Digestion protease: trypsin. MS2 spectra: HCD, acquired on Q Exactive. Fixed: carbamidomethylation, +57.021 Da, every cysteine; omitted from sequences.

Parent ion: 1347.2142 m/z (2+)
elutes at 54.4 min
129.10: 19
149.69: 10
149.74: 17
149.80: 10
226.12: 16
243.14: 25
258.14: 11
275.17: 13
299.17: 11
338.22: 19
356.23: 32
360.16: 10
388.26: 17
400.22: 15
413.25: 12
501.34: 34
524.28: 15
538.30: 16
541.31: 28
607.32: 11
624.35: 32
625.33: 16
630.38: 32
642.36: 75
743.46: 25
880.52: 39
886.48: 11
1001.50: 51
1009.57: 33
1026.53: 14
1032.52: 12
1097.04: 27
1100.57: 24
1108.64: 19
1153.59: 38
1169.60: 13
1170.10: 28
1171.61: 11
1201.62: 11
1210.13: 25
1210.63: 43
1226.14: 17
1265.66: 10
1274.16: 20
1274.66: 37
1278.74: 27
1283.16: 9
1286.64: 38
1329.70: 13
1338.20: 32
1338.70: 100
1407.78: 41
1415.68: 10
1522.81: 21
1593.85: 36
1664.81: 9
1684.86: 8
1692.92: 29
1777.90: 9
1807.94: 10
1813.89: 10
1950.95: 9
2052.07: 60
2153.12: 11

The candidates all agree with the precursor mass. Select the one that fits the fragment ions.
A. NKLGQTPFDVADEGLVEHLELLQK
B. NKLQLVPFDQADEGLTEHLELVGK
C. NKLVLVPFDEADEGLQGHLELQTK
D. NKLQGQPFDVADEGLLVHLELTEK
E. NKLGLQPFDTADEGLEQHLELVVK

A

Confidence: very strong
Fragment assignments: y(1)-H2O (129.10); b(2)-NH3 (226.12); b(2) (243.14); y(2)-NH3 (258.14); y(2) (275.17); int(LGQ) (299.17); b(3)-H2O (338.22); b(3) (356.23); int(PFD) (360.16); y(3) (388.26); int(LGQT) (400.22); b(4) (413.25); y(4) (501.34); b(5)-NH3 (524.28); b(5) (541.31); b(6)-H2O (624.35); b(6)-NH3 (625.33); y(5) (630.38); b(6) (642.36); y(6) (743.46); y(7) (880.52); b(8) (886.48); b(9) (1001.50); y(8) (1009.57); y(18)^2 (1026.53); b(19)^2 (1032.52); b(20)^2 (1097.04); b(10) (1100.57); y(9) (1108.64); b(21)^2 (1153.59); y(21)^2 (1169.60); y(21)^2+i (1170.10); b(11) (1171.61); b(22)-NH3^2 (1201.62); b(22)^2 (1210.13); b(22)^2+i (1210.63); y(22)^2 (1226.14); b(23)^2 (1274.16); b(23)^2+i (1274.66); y(11) (1278.74); b(12) (1286.64); p-H2O^2 (1338.20); p-NH3^2 (1338.70); y(12) (1407.78); b(13) (1415.68); y(13) (1522.81); y(14) (1593.85); b(16) (1684.86); y(15) (1692.92); y(16) (1807.94); b(17) (1813.89); b(18) (1950.95); y(18) (2052.07); y(19) (2153.12)